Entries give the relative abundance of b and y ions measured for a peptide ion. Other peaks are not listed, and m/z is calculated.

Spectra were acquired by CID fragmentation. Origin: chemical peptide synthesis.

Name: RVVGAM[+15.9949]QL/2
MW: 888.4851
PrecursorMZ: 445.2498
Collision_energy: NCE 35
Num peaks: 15
132.102 3 y_1
242.156 20 b_5^2
256.177 14 b_2
260.160 23 y_2
315.673 36 b_6^2
355.245 38 b_3
379.703 100 b_7^2
407.196 22 y_3
412.267 5 b_4
478.233 2 y_4
483.304 44 b_5
535.254 21 y_5
630.339 62 b_6
634.323 14 y_6
758.398 34 b_7

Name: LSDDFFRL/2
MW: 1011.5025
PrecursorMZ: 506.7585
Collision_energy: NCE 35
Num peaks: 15
201.123 25 b_2
288.203 16 y_2
316.150 6 b_3
406.701 3 y_6^2
431.177 22 b_4
435.271 39 y_3
441.211 42 b_7^2
450.217 7 y_7^2
578.246 12 b_5
582.340 30 y_4
697.367 26 y_5
725.314 5 b_6
812.394 100 y_6
881.415 13 b_7
899.426 39 y_7

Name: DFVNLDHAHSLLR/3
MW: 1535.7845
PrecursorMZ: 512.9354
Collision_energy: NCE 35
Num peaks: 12
175.119 2 y_1
263.103 15 b_2
362.171 3 b_3
417.241 5 y_7^2
474.754 18 y_8^2
476.214 2 b_4
488.319 3 y_4
525.244 1 b_9^2
531.296 9 y_9^2
588.318 70 y_10^2
625.378 1 y_5
637.852 100 y_11^2

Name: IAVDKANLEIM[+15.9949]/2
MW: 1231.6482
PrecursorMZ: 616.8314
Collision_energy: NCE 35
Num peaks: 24
185.128 5 b_2
279.137 59 y_2
284.197 3 b_3
356.703 3 b_7^2
399.224 6 b_4
408.180 30 y_3
475.237 1 y_8^2
477.766 8 b_9^2
521.264 26 y_4
524.771 38 y_9^2
527.319 8 b_5
534.308 14 b_10^2
560.289 5 y_10^2
598.356 25 b_6
635.307 8 y_5
706.344 9 y_6
712.399 28 b_7
825.483 76 b_8
834.439 7 y_7
949.466 20 y_8
954.525 92 b_9
1048.534 28 y_9
1067.609 100 b_10
1119.571 3 y_10

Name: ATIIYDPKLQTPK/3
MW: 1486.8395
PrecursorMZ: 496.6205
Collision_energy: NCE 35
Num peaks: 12
173.092 5 b_2
286.176 2 b_3
399.260 3 b_4
406.255 53 y_7^2
463.769 2 y_8^2
473.272 3 y_4
545.301 15 y_9^2
601.843 34 y_10^2
658.385 100 y_11^2
677.350 6 b_6
708.909 3 y_12^2
714.451 2 y_6